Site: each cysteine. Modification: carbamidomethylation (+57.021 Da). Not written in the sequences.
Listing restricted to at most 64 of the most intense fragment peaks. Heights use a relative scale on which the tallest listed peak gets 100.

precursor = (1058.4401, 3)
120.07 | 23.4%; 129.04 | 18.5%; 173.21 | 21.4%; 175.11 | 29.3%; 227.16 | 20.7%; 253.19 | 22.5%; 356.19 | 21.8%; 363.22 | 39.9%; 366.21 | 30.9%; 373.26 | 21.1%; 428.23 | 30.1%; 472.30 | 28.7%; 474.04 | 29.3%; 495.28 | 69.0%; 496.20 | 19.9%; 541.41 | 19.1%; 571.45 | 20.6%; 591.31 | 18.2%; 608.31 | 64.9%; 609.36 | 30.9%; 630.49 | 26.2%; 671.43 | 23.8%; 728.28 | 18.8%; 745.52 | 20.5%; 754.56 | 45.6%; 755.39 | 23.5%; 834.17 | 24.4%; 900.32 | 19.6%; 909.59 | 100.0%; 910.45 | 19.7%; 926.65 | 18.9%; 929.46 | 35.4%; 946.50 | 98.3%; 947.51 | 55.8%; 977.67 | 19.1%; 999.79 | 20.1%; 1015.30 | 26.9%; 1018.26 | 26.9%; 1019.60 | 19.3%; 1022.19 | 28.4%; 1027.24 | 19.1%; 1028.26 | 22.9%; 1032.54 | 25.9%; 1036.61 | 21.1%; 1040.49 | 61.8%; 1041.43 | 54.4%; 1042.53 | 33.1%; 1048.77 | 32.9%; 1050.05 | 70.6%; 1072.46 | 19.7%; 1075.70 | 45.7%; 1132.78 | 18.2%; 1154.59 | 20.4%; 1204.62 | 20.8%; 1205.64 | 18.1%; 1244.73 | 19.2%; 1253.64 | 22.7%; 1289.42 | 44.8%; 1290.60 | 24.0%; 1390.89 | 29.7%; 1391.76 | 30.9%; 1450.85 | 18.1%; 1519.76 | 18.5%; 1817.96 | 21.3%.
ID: DHIELPEDEEENGFEGEEEPEEEVSEK [0.99]
Elemental formula: C132H193N31O60
Calculated monoisotopic mass: 3172.3004 Da
Precursor error: -0.6 ppm
Matched intensity: 43%
Protein: Uncharacterized protein (TGME49_246940, A0A125YH80)
Organism: Toxoplasma gondii
Residues the ladder does not order: D1-H2, P6-E9, E10-G13, E15-E17, P20-E22, E23-V24, S25-K27
Fragment matches: y(8) 946.50, b(18)²⁺ 1050.05, b(4) 495.28, b(5) 608.31, y(8) isotope 947.51, y(9) 1075.70, b(13)²⁺ 754.56, y(3) 363.22, y(8)-NH3 929.46, y(18)²⁺ 1048.77, b(3) 366.21, b(5) isotope 609.36, y(8)²⁺ 474.04, y(14)²⁺ 834.17, imm. F 120.07, b(2) 253.19, y(10) 1204.62, b(13)-H2O²⁺ 745.52, b(4) isotope 496.20, y(13) 1519.76, y(5) 591.31, y(10) isotope 1205.64

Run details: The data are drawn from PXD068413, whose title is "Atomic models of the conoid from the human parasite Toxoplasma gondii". Taxon: Toxoplasma gondii. The enzyme used for digestion was trypsin. Which instrument? Orbitrap Eclipse. Fragment masses are of low resolution, good to about 0.5 m/z.